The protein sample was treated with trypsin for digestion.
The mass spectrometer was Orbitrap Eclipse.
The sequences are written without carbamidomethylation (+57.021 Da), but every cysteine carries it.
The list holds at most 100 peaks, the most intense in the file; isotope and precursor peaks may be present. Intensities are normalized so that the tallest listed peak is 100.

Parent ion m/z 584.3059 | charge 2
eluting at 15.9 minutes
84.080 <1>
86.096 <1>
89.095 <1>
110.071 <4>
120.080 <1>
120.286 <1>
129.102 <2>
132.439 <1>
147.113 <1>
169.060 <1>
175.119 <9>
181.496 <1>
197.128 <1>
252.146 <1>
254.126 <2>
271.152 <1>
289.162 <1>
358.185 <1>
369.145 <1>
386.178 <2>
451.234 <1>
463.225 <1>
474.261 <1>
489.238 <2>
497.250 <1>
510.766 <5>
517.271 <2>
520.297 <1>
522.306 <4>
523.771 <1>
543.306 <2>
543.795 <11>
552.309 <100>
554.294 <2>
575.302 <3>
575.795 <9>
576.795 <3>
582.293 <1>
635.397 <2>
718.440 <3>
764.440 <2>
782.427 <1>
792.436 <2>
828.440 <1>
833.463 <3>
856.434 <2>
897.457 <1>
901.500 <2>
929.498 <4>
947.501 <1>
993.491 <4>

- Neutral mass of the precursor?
  The m/z less the proton mass (1.00728), all multiplied by 2, is 1166.597 Da.

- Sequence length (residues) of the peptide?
  9 amino acid residues.

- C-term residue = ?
  That is arginine (R).

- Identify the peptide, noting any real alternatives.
  NRDM(+15.99)LPLHR (0.99)

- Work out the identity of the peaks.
  y1 175.119
y5 635.397
y6 782.427
y7 897.457
b2 271.152
b3 386.178
b7 856.434
b8 993.491
b8++ 497.250
y7-CH4SO 833.463
b2-NH3 254.126
b7-CH4SO 792.436
b8-CH4SO 929.498
a3 358.185
a7 828.440
parent-CH4SO++ 552.309
parent-H2O++ 575.302
parent-NH3++ 575.795
imm L/I 86.096
imm H 110.071

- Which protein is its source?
  Rhoptry neck protein 2 (RON2, B6KV60), residues 480 to 488.

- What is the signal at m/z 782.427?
  The ion y6 accounts for m/z 782.427: the last 6 residues (MLPLHR), charge 1+.